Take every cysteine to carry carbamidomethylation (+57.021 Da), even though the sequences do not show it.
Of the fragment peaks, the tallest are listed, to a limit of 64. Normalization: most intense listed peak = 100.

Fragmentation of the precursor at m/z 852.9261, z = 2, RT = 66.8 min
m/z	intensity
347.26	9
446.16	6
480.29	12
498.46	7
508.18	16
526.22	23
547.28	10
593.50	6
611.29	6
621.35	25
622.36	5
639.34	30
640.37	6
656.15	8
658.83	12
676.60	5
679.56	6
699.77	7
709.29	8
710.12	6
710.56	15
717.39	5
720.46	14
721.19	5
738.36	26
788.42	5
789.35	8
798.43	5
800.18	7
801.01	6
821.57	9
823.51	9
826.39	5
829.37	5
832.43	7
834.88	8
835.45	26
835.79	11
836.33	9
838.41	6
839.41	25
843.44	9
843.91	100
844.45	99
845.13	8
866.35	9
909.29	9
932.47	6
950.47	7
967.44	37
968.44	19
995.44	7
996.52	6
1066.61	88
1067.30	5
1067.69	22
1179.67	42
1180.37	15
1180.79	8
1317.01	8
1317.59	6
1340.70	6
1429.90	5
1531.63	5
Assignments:
843.91 → precursor-H2O++
1066.61 → y9
1179.67 → y10
967.44 → y8
639.34 → b6
738.36 → b7
839.41 → y7
621.35 → b6-H2O
526.22 → b5
968.44 → y8 iso1
508.18 → b5-H2O
710.56 → y6
720.46 → b7-H2O
658.83 → y11++
547.28 → y5
347.26 → y3
866.35 → b8
709.29 → y12++
950.47 → y8-NH3
995.44 → b9
611.29 → a6
446.16 → y4
1340.70 → b12-H2O
640.37 → b6 iso1
838.41 → a8
788.42 → y14++
622.36 → b6-H2O iso1
Candidates:
- ESATHIVQEYTVATR (prob. 99%)
PTMs: none; Elemental formula: C73H117N21O26; Bond coverage: 11 of 14; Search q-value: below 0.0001; Protein: Uricase (AB1Y20_015332, A0AB34K0E8); Taxon: Prymnesium parvum; Precursor neutral mass: 1703.838 Da; Stretches of unproven order: S2-A3, A13-R15

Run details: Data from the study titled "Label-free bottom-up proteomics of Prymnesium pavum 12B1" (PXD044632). The sample was obtained from Prymnesium parvum. Conditions of this sample: strain: 12B1; material: lyophilized cell pellet; extract: tryptic peptides (urea/SDS lysate). The protein sample was treated with trypsin for digestion. The measurements used Orbitrap Fusion as the mass spectrometer and CID for fragmentation. Fragment tolerance: 0.5 m/z.